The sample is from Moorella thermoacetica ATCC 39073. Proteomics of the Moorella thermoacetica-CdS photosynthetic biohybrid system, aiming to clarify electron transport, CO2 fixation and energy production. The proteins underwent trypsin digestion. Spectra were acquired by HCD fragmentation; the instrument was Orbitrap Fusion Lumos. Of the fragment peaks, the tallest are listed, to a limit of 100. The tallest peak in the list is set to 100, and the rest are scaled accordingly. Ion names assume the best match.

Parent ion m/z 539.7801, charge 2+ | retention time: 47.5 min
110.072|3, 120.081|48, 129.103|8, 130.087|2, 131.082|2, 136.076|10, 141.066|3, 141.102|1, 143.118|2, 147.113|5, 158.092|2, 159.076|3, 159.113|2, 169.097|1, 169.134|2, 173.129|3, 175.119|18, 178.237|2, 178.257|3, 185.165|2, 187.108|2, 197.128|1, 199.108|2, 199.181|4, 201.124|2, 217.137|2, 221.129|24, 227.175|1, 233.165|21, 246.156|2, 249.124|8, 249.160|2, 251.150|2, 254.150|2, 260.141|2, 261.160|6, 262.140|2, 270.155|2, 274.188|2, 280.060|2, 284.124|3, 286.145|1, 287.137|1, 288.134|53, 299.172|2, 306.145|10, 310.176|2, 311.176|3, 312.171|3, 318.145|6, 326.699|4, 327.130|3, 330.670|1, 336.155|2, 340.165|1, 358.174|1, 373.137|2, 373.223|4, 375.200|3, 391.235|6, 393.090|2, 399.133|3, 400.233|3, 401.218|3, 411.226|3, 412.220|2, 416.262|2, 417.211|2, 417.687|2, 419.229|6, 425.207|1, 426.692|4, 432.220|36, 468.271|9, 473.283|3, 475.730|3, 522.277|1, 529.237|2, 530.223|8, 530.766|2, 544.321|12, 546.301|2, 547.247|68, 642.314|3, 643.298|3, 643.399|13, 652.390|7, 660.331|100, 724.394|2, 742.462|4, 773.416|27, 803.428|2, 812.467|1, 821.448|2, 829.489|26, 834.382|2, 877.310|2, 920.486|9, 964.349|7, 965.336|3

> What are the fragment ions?
ion	m/z
imm(F)	120.08
a2	131.08
b2-H2O	141.07
y1-NH3	158.09
b2	159.08
y1	175.12
internal II-CO	199.18
internal TF-CO	221.13
internal II	227.18
internal FI-CO	233.17
internal TF	249.12
internal FI	261.16
y2-NH3	287.14
b3-H2O	288.13
b3	306.15
y6^2	330.67
y3-NH3	358.17
internal N[+0.9840]GAE	373.14
y3	375.20
a4	391.24
b4-H2O	401.22
b4	419.23
y4	432.22
y5-H2O	529.24
y5-NH3	530.22
y5	547.25
y6	660.33
y7	773.42
y8	920.49

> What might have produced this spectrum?
GTFIIN[+0.9840]GAER
Estimated probability: 99%
Other candidates: nothing close

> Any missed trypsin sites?
None were missed.